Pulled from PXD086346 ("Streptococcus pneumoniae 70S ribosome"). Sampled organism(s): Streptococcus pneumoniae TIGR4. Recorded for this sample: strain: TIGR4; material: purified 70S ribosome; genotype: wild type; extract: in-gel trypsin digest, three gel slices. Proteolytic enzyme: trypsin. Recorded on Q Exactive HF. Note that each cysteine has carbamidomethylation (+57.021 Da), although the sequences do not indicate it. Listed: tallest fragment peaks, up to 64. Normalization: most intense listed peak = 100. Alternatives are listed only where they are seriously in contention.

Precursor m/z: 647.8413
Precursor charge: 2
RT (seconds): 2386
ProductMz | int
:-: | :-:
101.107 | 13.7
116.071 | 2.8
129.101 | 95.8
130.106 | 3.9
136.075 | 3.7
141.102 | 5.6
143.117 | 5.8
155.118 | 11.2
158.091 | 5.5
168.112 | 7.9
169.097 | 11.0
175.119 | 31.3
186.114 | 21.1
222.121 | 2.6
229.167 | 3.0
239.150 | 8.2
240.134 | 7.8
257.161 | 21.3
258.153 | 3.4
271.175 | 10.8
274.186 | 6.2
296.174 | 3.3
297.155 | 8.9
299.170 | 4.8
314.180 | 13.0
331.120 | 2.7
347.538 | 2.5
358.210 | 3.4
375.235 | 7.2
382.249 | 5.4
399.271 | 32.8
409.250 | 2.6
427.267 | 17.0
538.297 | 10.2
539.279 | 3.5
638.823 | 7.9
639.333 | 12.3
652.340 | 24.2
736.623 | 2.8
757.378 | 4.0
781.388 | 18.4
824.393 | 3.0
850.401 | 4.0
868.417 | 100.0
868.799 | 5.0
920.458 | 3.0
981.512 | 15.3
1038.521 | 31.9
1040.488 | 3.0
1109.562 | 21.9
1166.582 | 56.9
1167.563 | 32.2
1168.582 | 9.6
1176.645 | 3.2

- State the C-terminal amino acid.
  The residue is arginine (R).

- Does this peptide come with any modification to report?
  No, nothing to report.

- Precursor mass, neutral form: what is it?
  Taking the proton mass 1.00728 off the m/z and then multiplying by 2 gives 1293.668 Da.

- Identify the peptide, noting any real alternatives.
  KGAGISENYTVR
Reliability: 99%

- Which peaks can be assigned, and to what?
  y1 175.119 | y2 274.186 | y3 375.235 | y4 538.297 | y5 652.340 | y6 781.388 | y7 868.417 | y8 981.512 | y9 1038.521 | y10 1109.562 | y11 1166.582 | b3 257.161 | b4 314.180 | b5 427.267 | b8 757.378 | b9 920.458 | y1-17 158.091 | y3-17 358.210 | y7-18 850.401 | b2-18 168.112 | b2-17 169.097 | b3-18 239.150 | b3-17 240.134 | b4-18 296.174 | b4-17 297.155 | b5-18 409.250 | a1 101.107 | a3 229.167 | a5 399.271 | precursor-17(2+) 639.333 | internal GAGI 299.170 | Imm-Y 136.075

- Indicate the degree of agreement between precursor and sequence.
  Error in ppm: +0.3 (calculated m/z 647.8411).

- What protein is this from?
  Large ribosomal subunit protein bL19 (rplS, Q97QC6), residues 51 to 62.